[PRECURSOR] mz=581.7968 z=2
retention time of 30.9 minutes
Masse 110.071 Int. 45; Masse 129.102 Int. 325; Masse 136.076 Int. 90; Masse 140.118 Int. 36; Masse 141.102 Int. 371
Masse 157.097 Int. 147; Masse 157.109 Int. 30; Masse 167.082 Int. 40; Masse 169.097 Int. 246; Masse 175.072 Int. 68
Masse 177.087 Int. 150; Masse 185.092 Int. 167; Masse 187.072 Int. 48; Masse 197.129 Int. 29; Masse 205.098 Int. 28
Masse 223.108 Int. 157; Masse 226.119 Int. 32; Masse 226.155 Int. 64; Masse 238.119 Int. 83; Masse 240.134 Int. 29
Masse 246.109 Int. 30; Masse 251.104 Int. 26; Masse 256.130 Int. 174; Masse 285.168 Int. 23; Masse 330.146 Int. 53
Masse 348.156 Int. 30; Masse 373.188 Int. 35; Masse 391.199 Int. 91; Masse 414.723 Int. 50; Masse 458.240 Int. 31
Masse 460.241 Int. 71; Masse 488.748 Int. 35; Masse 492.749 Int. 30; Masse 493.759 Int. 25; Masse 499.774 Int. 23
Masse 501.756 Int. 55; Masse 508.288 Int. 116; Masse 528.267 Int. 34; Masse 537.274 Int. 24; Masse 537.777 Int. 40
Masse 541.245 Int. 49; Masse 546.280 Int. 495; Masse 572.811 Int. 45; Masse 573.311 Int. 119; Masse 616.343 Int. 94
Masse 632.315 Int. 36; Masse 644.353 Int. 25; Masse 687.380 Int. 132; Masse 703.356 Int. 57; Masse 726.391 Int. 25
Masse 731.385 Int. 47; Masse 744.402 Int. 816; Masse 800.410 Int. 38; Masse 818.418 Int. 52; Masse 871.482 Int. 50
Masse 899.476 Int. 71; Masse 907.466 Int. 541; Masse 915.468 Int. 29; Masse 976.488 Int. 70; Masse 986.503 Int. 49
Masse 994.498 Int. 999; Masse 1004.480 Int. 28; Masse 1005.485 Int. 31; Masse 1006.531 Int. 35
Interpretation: APSYGARPVSSA
Confidence in the match: firm, 99%
Not ruled out: n/a
Modified residues: none | Calculated mass: 1161.5778 Da | Precursor error: +1.0 ppm | Share of listed intensity explained: 78% | Bond coverage: 11 of 11 | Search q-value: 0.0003 | From protein: Keratin, type I cytoskeletal 18 (KRT18, P05783)
Fragment ions:
mz,ion
994.498,y10
744.402,y8
907.466,y9
546.280,y11²⁺
141.102,a2
169.097,b2
256.130,b3
185.092,PS internal
223.108,SY-CO internal
177.087,y2
157.097,PS-CO internal
687.380,y7
616.343,y6
136.076,immonium Y
238.119,b3-H2O
899.476,b9
460.241,y5
976.488,y10-H2O
175.072,SS internal
703.356,b7
330.146,PSY-H2O internal
871.482,a9
986.503,b10
167.082,PS-H2O internal
800.410,b8
632.315,PSYGAR internal
488.748,y10-H2O²⁺
528.267,b11-H2O²⁺
246.109,y3-H2O
348.156,PSY internal
197.129,PV internal
251.104,SY internal
493.759,b10²⁺
726.391,y8-H2O
537.274,b11²⁺
285.168,GAR internal

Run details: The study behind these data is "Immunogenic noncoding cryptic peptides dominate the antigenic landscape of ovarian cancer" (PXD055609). Organism: Homo sapiens. The sample: clinical group: metastatic ovarian cancer; extract: HLA class I immunopeptidome. The peptides under study were measured in the absence of a protease digestion step. Run on Orbitrap Eclipse, fragmented with HCD.